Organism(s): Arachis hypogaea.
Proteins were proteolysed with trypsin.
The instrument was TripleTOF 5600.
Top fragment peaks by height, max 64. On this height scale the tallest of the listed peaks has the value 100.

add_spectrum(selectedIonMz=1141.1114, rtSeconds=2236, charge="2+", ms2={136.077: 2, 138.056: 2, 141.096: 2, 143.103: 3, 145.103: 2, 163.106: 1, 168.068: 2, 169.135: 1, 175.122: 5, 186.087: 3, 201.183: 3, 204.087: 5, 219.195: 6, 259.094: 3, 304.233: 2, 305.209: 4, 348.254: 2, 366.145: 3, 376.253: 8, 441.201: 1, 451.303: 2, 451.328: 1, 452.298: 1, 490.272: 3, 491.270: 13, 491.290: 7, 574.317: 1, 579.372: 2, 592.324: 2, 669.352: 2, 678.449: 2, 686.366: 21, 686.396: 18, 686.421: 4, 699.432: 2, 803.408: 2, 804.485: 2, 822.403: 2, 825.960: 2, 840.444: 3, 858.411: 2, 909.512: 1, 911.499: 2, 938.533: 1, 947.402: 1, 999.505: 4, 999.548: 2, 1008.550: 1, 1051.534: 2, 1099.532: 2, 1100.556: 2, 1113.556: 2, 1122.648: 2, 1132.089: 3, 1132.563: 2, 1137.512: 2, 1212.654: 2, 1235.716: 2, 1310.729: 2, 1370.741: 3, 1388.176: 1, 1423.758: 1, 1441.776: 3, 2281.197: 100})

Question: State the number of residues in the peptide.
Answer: The peptide has 19 residues.

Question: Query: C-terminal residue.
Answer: Arginine, symbol R.

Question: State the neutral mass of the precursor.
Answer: Taking the proton mass 1.00728 off the m/z and then multiplying by 2 gives 2280.208 Da.

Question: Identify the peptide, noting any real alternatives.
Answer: (itraq8)-AN(deam)TTFASAIQIGDPVSIDR (high)

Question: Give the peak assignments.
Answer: 686.396: y6; 491.270: b2; 376.253: b1; 175.122: y1; 1370.741: y13; 840.444: b5; 1132.089: precursor-H2O^2; 1441.776: y14; 490.272: y4; 911.499: b6; 348.254: a1; 669.352: y6-NH3; 592.324: b3; 1212.654: y11; 1051.534: b8-H2O; 574.317: b3-H2O; 1423.758: b11

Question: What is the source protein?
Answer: threonine synthase (Ahy_B08g094345, A0A444Y8N8), residues 381 to 399.